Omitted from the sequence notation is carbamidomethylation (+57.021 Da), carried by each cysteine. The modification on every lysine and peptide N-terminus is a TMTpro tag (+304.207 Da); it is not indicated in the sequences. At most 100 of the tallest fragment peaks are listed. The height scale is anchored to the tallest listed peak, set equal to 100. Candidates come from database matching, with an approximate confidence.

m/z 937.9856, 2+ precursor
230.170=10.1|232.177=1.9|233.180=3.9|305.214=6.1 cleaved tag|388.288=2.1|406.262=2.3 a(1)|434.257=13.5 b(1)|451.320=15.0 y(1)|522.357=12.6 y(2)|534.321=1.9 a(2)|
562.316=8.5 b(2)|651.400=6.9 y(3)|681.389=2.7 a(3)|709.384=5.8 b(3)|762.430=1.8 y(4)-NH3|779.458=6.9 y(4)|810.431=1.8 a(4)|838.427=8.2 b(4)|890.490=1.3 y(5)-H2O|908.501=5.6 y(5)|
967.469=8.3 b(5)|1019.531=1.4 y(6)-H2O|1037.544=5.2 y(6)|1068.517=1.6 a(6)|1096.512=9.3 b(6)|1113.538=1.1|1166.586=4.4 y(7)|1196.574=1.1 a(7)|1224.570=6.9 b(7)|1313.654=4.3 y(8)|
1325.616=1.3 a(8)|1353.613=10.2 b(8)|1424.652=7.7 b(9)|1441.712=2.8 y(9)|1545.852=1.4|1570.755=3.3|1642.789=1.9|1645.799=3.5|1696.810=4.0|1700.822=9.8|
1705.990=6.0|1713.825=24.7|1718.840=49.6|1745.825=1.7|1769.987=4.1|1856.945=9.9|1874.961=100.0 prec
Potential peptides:
* EQFEEEQEAK, probability 0.99
PTMs: only the fixed ones | Molecular formula: C69[13C]14H129N15[15N]4O29 | Calculated mass: 1873.9555 Da | Precursor mass error: +0.6 ppm | Cleavages seen: 9 of 9 | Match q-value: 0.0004 | Neutral mass: 1873.957 Da

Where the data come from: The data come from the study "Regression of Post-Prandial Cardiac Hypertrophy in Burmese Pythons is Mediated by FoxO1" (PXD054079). Organism: Python bivittatus. The sample: material: heart ventricle tissue; mixed: pooled feeding timepoints (TMT multiplex). The sample was digested using trypsin. Note that the instrument was Q Exactive HF-X. These are deconvoluted peaks, so an ion of higher charge, the precursor included, can appear at its 1+ m/z.